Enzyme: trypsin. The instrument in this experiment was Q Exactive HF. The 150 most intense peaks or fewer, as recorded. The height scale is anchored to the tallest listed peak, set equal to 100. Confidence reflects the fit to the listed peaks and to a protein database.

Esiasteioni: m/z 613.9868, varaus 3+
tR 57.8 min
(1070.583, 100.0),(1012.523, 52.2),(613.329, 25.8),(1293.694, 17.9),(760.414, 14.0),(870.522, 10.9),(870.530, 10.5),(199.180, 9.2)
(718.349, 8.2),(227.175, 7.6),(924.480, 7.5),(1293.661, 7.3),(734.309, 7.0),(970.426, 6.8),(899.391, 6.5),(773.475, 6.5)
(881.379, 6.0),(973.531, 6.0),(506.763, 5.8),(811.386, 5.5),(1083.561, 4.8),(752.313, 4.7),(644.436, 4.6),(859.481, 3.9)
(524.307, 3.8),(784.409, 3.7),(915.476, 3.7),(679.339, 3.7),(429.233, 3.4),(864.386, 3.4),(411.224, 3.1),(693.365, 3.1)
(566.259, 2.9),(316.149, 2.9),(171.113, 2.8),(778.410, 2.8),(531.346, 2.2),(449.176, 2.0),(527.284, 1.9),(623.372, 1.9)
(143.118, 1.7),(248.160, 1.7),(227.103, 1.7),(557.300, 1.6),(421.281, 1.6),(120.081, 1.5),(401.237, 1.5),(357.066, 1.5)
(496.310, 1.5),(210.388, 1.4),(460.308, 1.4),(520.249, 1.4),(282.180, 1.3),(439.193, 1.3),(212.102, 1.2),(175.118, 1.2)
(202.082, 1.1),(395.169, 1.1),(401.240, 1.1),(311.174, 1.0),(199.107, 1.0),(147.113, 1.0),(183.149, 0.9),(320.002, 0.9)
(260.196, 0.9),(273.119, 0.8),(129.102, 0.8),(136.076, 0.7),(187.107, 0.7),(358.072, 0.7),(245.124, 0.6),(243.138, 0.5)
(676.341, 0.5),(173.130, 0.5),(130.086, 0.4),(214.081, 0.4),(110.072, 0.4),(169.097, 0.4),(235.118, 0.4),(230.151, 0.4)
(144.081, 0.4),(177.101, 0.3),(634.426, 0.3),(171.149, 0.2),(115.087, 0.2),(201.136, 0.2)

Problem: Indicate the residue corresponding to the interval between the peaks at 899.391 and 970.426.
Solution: The spacing comes out at 71.035. That corresponds to alanine (A), residue mass 71.037.

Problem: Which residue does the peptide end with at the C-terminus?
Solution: Residue: lysine (K).

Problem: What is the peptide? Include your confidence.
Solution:
#1 EAEHVEGFAPELALVTK 99%

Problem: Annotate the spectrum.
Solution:
110.072	imm(H)
120.081	imm(F)
129.102	y1-H2O
130.086	y1-NH3
147.113	y1
230.151	y2-H2O
248.160	y2
449.176	b4-H2O
460.308	y4
531.346	y5
566.259	b5
644.436	y6
734.309	b7-H2O
752.313	b7
773.475	y7
870.530	y8
881.379	b8-H2O
899.391	b8
970.426	b9
Likely also present: IILISDIPNVGKEGEIK/3 at m/z 613.36, with b2 227.175, y2 260.196, y7 760.414, y8 859.481, y9 973.531, y10 1070.583